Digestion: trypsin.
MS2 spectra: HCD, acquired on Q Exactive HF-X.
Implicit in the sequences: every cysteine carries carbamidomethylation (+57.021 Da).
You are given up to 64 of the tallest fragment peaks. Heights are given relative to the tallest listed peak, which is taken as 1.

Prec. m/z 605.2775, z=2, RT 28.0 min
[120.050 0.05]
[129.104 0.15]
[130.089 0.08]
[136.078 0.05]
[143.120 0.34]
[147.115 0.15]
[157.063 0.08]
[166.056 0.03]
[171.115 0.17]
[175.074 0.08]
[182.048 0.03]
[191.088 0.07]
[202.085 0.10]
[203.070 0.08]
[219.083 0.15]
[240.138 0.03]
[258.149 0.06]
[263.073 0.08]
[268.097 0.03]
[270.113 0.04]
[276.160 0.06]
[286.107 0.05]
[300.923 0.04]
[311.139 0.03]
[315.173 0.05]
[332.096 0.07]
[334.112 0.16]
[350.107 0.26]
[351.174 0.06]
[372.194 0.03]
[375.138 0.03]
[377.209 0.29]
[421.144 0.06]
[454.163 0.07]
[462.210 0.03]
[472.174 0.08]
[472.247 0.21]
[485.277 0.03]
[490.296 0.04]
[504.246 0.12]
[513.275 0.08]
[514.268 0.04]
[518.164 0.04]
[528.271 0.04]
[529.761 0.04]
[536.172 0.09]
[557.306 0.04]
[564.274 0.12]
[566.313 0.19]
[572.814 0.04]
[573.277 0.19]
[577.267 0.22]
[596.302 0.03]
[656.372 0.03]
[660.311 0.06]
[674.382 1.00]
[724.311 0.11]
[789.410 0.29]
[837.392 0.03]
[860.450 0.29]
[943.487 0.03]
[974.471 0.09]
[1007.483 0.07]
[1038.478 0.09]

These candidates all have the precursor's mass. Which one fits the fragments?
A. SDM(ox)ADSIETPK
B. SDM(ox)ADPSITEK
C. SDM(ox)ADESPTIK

Best fit: B
Ion types: b and y; matched: 10 for A, 13 for B and 10 for C.

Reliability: secure
Peak assignments: 129.104 = y1-H2O | 130.089 = y1-NH3 | 147.115 = y1 | 175.074 = a2 | 191.088 = int. M(ox)A-CO | 203.070 = b2 | 219.083 = int. M(ox)A | 258.149 = y2-H2O | 263.073 = int. DM(ox) | 276.160 = y2 | 286.107 = b3-CH4SO | 332.096 = b3-H2O | 334.112 = int. DM(ox)A | 350.107 = b3 | 377.209 = y3 | 421.144 = b4 | 472.174 = b5-CH4SO | 472.247 = y9-CH4SO^2 | 490.296 = y4 | 504.246 = y9^2 | 518.164 = b5-H2O | 528.271 = int. PSITE | 536.172 = b5 | 573.277 = precursor-CH4SO^2 | 656.372 = y6-H2O | 674.382 = y6 | 789.410 = y7 | 860.450 = y8 | 943.487 = y9-CH4SO | 1007.483 = y9
Likely interfering peptide: AVSNIM(ox)PEGM(ox)K/2 at m/z 604.80, with 171.115 = b2 | 351.174 = y3 | 372.194 = b4 | 485.277 = b5 | 724.311 = y6 | 837.392 = y7 | 1038.478 = y9